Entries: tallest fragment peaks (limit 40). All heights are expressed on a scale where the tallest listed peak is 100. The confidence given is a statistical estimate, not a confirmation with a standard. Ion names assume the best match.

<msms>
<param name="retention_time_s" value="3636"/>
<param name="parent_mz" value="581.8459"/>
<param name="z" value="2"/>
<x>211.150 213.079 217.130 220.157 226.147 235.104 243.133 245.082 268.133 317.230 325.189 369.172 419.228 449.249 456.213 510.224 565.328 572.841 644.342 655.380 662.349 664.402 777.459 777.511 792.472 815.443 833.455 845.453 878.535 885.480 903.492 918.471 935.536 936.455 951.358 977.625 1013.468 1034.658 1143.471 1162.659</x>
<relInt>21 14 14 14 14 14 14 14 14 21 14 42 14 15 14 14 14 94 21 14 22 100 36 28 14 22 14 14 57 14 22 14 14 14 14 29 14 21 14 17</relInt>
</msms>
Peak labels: 664.402 is y6, 878.535 is y8, 662.349 is b6, 903.492 is b9, 268.133 is b3-NH3, 369.172 is b4-NH3, 644.342 is b6-H2O, 885.480 is b9-H2O, 572.841 is p-H2O²⁺
Rank 1: QGVTLYAIGIK (0.90)
Modified residues: none
Precursor mass error: +1.3 ppm
Measured neutral mass: 1161.677 Da

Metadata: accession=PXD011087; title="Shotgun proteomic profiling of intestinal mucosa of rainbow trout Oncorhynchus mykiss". Sample species: Oncorhynchus mykiss. The sample: material: posterior intestinal mucosa; treatment: Yersinia ruckeri biotype 1 (CSF007-82) bath exposure; time: 3 days post exposure; extract: FASP tryptic digest. Protease: trypsin. Source instrument: TripleTOF 5600.